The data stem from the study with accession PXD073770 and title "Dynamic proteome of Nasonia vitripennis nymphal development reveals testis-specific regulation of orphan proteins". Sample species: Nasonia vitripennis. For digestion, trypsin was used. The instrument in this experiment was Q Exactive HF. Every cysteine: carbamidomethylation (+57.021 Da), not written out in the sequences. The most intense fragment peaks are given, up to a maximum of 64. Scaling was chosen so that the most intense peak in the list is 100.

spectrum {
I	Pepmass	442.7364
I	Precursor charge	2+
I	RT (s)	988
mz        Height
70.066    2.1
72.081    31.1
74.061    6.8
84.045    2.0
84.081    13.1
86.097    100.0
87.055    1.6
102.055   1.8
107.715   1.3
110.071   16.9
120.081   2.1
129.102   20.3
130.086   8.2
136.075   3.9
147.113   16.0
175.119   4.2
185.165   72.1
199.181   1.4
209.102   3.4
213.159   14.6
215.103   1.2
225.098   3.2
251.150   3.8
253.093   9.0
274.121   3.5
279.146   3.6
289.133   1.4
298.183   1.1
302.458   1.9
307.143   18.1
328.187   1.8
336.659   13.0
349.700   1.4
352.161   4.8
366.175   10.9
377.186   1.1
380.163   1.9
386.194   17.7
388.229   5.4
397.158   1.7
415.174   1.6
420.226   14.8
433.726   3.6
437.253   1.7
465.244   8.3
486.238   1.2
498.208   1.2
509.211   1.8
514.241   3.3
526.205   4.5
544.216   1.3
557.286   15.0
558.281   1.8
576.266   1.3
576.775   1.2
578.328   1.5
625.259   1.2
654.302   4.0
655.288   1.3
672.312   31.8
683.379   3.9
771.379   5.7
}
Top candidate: LVDHLCK, high, 99%
PTMs: only the fixed ones | Chemical formula: C38H65N11O11S | Share of listed intensity explained: 88% | Backbone bonds with an ion: 6 of 6 | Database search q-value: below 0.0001 | Measured neutral mass: 883.458 Da | Order not shown by the fragments: none
Fragment annotation: y1 at 147.113, y2 at 307.143, y3 at 420.226, y4 at 557.286, y4++ at 279.146, y5 at 672.312, y5++ at 336.659, y6 at 771.379, y6++ at 386.194, b2 at 213.159, b3 at 328.187, b4 at 465.244, b5 at 578.328, y1-H2O at 129.102, y1-NH3 at 130.086, y2-H2O at 289.133, y5-H2O at 654.302, y5-NH3 at 655.288, y6-H2O++ at 377.186, a2 at 185.165, precursor-H2O++ at 433.726, VD internal at 215.103, DH-CO internal at 225.098, HL internal at 251.150, DH internal at 253.093, LC internal at 274.121, VDH internal at 352.161, DHL internal at 366.175, DHLC internal at 526.205, imm(V) at 72.081, imm(K-NH3) at 84.081, imm(L/I) at 86.097, imm(H) at 110.071